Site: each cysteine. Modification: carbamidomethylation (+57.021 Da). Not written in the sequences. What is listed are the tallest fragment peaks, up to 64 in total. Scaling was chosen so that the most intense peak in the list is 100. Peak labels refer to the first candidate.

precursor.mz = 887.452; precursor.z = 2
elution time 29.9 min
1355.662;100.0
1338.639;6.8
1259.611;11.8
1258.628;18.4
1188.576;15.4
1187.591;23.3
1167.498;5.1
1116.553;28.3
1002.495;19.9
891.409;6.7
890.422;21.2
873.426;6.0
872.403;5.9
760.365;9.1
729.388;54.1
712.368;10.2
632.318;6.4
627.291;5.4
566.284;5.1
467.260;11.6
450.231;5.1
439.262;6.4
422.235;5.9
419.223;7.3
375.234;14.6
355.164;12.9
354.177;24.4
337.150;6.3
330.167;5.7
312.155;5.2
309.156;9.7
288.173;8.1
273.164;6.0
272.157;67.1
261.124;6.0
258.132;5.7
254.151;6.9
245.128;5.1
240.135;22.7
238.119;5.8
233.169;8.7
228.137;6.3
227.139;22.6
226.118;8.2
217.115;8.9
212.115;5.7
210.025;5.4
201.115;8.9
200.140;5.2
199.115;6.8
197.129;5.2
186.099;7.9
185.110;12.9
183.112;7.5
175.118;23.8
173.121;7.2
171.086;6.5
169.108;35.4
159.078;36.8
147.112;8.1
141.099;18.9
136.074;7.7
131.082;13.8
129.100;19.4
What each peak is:
m/z 131.08: a2
m/z 159.08: b2
m/z 175.12: y1
m/z 226.12: int PQ
m/z 240.14: int PAA
m/z 245.13: int FP
m/z 254.15: b3-18
m/z 272.16: b3
m/z 312.16: int ESL-18
m/z 330.17: int ESL
m/z 354.18: int PAAN
m/z 375.23: y3
m/z 419.22: b4
m/z 467.26: int PAANI
m/z 627.29: int PAANIC
m/z 712.37: y6-17
m/z 729.39: y6
m/z 872.40: y7-17
m/z 1002.50: y8
m/z 1116.55: y9
m/z 1187.59: y10
m/z 1258.63: y11
m/z 1338.64: y12-17
m/z 1355.66: y12
Candidates:
* SALFPAANICPQESLR - very strong
Mods: only the fixed ones
Matched intensity: 58%
Cleavages seen: 10 of 15
From protein: Interphotoreceptor matrix proteoglycan 1 (Impg1, Q8R1W8)
Taxon: Mus musculus

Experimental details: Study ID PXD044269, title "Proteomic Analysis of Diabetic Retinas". Source species: Mus musculus. Conditions of this sample: strain: C57BL/6J; material: retina; extract: global proteome (no glycan enrichment). Proteolysis: trypsin. Measured on LTQ Orbitrap Velos.